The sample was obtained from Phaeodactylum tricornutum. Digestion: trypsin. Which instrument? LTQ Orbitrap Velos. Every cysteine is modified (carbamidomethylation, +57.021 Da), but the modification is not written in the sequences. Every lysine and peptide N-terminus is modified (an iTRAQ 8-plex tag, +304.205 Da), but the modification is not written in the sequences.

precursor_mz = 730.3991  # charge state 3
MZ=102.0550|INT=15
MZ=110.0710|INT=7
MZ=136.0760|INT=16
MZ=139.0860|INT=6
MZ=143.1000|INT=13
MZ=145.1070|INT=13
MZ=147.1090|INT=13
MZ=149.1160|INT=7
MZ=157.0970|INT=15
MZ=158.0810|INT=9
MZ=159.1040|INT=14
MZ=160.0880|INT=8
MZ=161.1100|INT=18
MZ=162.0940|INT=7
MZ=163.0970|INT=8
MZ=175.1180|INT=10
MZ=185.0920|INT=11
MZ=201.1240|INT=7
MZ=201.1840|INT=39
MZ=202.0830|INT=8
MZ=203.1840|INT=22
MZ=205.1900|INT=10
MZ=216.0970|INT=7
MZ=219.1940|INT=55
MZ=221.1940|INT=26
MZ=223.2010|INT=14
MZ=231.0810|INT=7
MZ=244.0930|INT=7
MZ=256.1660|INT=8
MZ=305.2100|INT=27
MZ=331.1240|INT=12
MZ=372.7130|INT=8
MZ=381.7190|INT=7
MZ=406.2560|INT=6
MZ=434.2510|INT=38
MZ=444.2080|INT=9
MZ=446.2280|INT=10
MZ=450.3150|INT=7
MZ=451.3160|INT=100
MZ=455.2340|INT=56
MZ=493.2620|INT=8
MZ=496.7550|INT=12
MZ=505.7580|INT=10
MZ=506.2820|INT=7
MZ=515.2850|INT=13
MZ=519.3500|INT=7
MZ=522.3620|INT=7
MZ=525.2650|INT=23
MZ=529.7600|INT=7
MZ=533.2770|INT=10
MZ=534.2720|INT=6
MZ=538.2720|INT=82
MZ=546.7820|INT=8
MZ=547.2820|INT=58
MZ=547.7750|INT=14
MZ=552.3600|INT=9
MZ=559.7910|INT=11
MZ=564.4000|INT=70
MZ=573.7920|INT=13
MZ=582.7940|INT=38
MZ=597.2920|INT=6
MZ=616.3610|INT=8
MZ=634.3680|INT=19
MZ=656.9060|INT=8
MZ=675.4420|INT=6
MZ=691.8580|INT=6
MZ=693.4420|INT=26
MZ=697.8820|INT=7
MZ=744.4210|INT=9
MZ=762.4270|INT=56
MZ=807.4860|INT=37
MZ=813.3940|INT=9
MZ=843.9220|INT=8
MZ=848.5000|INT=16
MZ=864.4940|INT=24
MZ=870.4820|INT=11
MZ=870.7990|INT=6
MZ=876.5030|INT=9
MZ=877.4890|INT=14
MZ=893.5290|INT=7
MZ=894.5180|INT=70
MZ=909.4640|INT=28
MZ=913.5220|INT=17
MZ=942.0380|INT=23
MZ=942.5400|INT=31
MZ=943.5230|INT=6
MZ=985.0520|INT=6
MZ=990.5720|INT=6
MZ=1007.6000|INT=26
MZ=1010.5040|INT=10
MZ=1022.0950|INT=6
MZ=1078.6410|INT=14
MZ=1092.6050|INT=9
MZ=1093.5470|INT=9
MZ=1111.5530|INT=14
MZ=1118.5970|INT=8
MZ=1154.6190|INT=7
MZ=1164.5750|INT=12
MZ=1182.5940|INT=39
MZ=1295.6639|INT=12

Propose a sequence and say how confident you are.
ELSQM[Oxidation]TTALSNELK, 0.99

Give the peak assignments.
102.0550  imm E
305.2100  tag ion
331.1240  internal SNE
406.2560  a1
434.2510  b1
444.2080  internal LSNE
451.3160  y1
564.4000  y2
616.3610  b3-H2O
634.3680  b3
693.4420  y3
744.4210  b4-H2O
762.4270  b4
807.4860  y4
876.5030  y5-H2O
877.4890  y5-NH3
894.5180  y5
909.4640  b5
990.5720  y6-NH3
1007.6000  y6
1010.5040  b6
1078.6410  y7
1093.5470  b7-H2O
1111.5530  b7
1118.5970  b8-CH4SO
1164.5750  b8-H2O
1182.5940  b8
1295.6639  b9

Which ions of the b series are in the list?
b1, b3, b4, b5, b6, b7, b8 and b9.

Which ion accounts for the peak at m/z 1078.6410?
m/z 1078.6410 corresponds to y7, i.e. the last 7 residues (ALSNELK), charge 1+.